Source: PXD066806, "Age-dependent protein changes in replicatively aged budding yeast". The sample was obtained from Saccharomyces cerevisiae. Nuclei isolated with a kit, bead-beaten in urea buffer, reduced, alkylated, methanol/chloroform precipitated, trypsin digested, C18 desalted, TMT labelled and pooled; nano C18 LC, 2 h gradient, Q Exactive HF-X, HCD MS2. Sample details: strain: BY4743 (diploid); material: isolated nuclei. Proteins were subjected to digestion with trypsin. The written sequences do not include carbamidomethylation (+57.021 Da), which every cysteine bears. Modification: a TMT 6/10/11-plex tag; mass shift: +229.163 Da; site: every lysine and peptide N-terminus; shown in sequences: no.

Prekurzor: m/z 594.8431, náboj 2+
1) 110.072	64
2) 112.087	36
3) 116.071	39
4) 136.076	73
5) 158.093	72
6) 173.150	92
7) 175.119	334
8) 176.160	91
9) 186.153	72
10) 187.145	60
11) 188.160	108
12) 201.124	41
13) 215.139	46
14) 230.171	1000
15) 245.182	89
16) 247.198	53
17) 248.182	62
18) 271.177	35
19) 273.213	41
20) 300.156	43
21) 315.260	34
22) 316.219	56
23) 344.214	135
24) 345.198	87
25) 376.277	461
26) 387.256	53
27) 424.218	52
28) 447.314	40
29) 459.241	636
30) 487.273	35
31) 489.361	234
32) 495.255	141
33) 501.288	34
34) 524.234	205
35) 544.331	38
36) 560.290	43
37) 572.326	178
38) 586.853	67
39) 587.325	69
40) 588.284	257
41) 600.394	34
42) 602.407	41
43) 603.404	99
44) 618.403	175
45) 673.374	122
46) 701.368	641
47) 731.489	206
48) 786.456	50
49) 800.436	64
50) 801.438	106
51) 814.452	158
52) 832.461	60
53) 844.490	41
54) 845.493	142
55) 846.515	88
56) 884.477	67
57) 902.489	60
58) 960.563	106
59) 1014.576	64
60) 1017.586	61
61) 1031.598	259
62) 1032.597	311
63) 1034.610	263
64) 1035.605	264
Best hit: DNEIVTIR, probability 90%
Molecular formula: C48[13C]4H90N13[15N]O17 | Precursor mass error: +0.3 ppm | Bond coverage: 6 of 7 | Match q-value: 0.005 | Source protein: Protein SCP160 (SCP160, P06105) | Protein's organism: Saccharomyces cerevisiae | Neutral mass: 1187.672 Da | Order not shown by the fragments: T6-I7
Annotation:
112.087 → imm. R-NH3
158.093 → y1-NH3
175.119 → y1
230.171 → intact tag
271.177 → y2-NH3
345.198 → b1
459.241 → b2
560.290 → a3
588.284 → b3
673.374 → a4
701.368 → b4
800.436 → b5
844.490 → y7
1014.576 → b7